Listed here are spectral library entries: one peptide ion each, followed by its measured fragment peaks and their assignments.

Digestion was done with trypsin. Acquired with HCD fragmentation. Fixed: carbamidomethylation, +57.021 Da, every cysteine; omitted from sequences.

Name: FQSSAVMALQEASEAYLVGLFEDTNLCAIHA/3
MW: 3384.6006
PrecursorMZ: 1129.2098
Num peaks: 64
258.109 15 int QE
259.108 14 b2-NH3
270.182 15 int LVG
276.134 53 b2
277.119 14 int FE
277.154 14 int YL
288.117 22 int EAS
329.146 15 int QEA
340.198 20 y3
363.168 19 b3
411.235 42 y4
442.227 14 int ALQE
456.211 13
521.237 16 b5
547.255 15
571.264 72 y5
573.261 22
596.786 14
602.295 14 b6-H2O
616.257 13
620.304 44 b6
632.307 23
644.312 14
675.300 15
676.318 14
684.352 29 y6
685.342 14
711.333 15
729.338 19
731.838 17
751.343 32 b7
775.862 15
776.360 25
777.353 14
798.391 28 y7
800.380 15
804.379 13 b8-H2O
822.377 35 b8
890.421 14
899.440 53 y8
917.438 18
931.425 17
935.474 32 b9
989.489 14
1014.462 45 y9
1063.521 18 b10
1064.496 19
1125.513 17 y10-H2O
1143.512 64 y10
1193.563 15
1263.596 16 b12
1290.579 84 y11
1371.628 15
1403.657 25 y12
1404.659 25 y12 iso1
1442.668 14 y13-H2O
1443.655 14 y13-NH3
1460.686 100 y13
1550.703 20 b15
1551.713 24 b15 iso1
1559.758 30 y14
1560.745 32
1673.832 15
2223.089 14
Match confidence: 99%

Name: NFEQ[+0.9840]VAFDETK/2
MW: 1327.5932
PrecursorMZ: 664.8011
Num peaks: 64
102.055 9 immonium E
120.081 56 immonium F
129.102 8 y1-H2O
130.065 13
130.086 3 y1-NH3
136.076 2
147.112 8 y1
172.076 2
175.086 12
189.102 2
191.118 2 int AF-CO
203.102 2 int ET-CO
217.097 20
219.113 2 int AF
229.118 2 int Q[+0.9840]V
230.148 4 y2-H2O
231.096 4 int ET
234.123 100 a2
235.103 8
235.132 6
241.082 3 int EQ[+0.9840]-H2O
245.094 13 b2-NH3
248.160 20 y2
249.123 7 int FE-CO
259.091 10 int EQ[+0.9840]
262.118 36 b2
263.098 4
277.118 7 int FE
300.415 2
332.123 7
334.140 6 int AFD
340.150 7 int EQ[+0.9840]V-H2O
346.128 3
356.125 3
357.108 3
358.159 4 int EQ[+0.9840]V
359.192 14 y3-H2O
373.150 2 b3-H2O
374.134 8 b3-NH3
377.202 10 y3
391.160 20 b3
392.146 4 int FDE
406.157 5 int FEQ[+0.9840]
411.186 5
416.142 4
429.200 3 int EQ[+0.9840]VA
433.209 3 int VAFD
463.181 4 int AFDE
474.219 2 y4-H2O
475.185 2
492.229 19 y4
503.178 3 b4-NH3
520.201 7 b4
621.285 3 y5-H2O
639.299 21 y5
692.315 2
710.334 38 y6
809.402 20 y7
920.437 7 y8-H2O
921.427 3
938.446 19 y8
1049.478 8 y9-H2O
1067.487 22 y9
1224.542 5
Match confidence: 99%